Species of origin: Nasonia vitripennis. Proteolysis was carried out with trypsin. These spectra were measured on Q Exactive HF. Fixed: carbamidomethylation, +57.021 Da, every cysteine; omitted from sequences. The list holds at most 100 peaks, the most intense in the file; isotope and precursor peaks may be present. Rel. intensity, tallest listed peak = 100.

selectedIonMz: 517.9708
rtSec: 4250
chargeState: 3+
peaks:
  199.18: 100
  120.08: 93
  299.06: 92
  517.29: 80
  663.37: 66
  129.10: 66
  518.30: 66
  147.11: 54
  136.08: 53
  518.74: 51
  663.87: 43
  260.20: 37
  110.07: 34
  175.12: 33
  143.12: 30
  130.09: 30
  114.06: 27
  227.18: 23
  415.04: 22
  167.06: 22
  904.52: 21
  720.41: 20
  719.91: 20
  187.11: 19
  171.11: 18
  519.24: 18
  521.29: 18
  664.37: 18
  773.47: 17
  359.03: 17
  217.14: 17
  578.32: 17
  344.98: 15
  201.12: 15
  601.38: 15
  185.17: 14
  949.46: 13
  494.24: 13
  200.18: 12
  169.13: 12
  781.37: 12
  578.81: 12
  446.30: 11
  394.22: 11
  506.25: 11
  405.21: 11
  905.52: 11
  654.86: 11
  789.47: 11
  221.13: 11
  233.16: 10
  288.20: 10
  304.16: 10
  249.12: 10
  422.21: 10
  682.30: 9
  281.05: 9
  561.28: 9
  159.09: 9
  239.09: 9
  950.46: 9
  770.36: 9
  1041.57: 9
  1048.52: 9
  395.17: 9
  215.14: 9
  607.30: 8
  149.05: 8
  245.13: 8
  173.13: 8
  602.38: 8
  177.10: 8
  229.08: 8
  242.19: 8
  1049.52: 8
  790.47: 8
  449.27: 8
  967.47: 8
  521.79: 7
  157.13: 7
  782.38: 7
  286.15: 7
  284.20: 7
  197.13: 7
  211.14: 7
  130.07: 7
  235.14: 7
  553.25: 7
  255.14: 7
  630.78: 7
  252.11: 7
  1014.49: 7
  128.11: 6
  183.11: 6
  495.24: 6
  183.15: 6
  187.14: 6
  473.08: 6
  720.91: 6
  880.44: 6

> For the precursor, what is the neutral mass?
Multiplying (m/z − 1.00728) by 3 gives a neutral mass of 1550.891 Da.

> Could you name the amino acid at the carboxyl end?
The residue is lysine (K).

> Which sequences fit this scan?
- LLGINHMEVVSVLK	0.99

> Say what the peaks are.
mz,ion
110.07,imm. H
129.10,y1-H2O
130.09,y1-NH3
147.11,y1
199.18,a2
200.18,a2 isotope
215.14,y4-NH3++
227.18,b2
242.19,y2-H2O
260.20,y2
284.20,b3
422.21,GINH internal
446.30,y4
521.29,y9++
521.79,y9++ isotope
578.32,y10++
578.81,y10++ isotope
663.37,y12++
663.87,y12++ isotope
664.37,y12++ 2nd isotope
719.91,y13++
720.41,y13++ isotope
720.91,y13++ 2nd isotope
773.47,y7
904.52,y8
905.52,y8 isotope
1041.57,y9